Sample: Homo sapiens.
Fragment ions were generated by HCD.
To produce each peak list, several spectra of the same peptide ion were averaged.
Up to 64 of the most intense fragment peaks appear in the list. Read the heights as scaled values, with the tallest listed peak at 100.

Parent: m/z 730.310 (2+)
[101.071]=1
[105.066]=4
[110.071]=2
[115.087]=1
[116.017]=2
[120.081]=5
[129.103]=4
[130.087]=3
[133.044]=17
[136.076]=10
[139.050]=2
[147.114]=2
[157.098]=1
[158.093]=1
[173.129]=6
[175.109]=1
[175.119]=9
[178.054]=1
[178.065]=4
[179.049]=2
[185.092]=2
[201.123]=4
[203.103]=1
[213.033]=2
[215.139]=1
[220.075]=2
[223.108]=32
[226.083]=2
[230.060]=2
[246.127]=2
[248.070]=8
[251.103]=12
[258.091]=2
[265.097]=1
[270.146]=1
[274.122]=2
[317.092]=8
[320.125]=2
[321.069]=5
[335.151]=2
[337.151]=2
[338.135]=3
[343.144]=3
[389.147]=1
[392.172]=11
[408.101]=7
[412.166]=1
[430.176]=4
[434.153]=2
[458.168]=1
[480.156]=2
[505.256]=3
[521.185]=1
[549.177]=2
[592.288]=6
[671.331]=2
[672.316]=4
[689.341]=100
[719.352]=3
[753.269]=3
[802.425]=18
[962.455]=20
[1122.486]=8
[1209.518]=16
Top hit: SYSC[Carbamidomethyl]C[Carbamidomethyl]LPSLGC[Carbamidomethyl]R [0.99]
Modified residues: carbamidomethylation on C4, carbamidomethylation on C5 and carbamidomethylation on C11
Molecular formula: C58H94N18O20S3
Matched intensity: 82%
Bonds covered: 10 of 11
Marked peaks:
[101.071]=1 ?
[105.066]=4 ?
[110.071]=2 ?
[115.087]=1 ?
[116.017]=2 ?
[120.081]=5 ?
[129.103]=4 ?
[130.087]=3 ?
[133.044]=17 immonium C(cam)
[136.076]=10 immonium Y
[139.050]=2 ?
[147.114]=2 ?
[157.098]=1 internal PS-CO
[158.093]=1 y1-NH3
[173.129]=6 internal SL-CO
[175.109]=1 ?
[175.119]=9 y1
[178.054]=1 ?
[178.065]=4 ?
[179.049]=2 ?
[185.092]=2 internal PS
[201.123]=4 internal SL
[203.103]=1 ?
[213.033]=2 ?
[215.139]=1 ?
[220.075]=2 internal SC[Carbamidomethyl]-CO
[223.108]=32 a2
[226.083]=2 ?
[230.060]=2 internal SC[Carbamidomethyl]-H2O
[246.127]=2 internal C[Carbamidomethyl]L-CO
[248.070]=8 internal SC[Carbamidomethyl]
[251.103]=12 b2
[258.091]=2 ?
[265.097]=1 ?
[270.146]=1 ?
[274.122]=2 internal C[Carbamidomethyl]L
[317.092]=8 ?
[320.125]=2 b3-H2O
[321.069]=5 internal C[Carbamidomethyl]C[Carbamidomethyl]
[335.151]=2 y2
[337.151]=2 ?
[338.135]=3 b3
[343.144]=3 ?
[389.147]=1 ?
[392.172]=11 y3
[408.101]=7 internal SC[Carbamidomethyl]C[Carbamidomethyl]
[412.166]=1 ?
[430.176]=4 ?
[434.153]=2 internal C[Carbamidomethyl]C[Carbamidomethyl]L
[458.168]=1 ?
[480.156]=2 b4-H2O
[505.256]=3 y4
[521.185]=1 internal SC[Carbamidomethyl]C[Carbamidomethyl]L
[549.177]=2 ?
[592.288]=6 y5
[671.331]=2 y6-H2O
[672.316]=4 y6-NH3
[689.341]=100 y6
[719.352]=3 ?
[753.269]=3 b6-H2O
[802.425]=18 y7
[962.455]=20 y8
[1122.486]=8 y9
[1209.518]=16 y10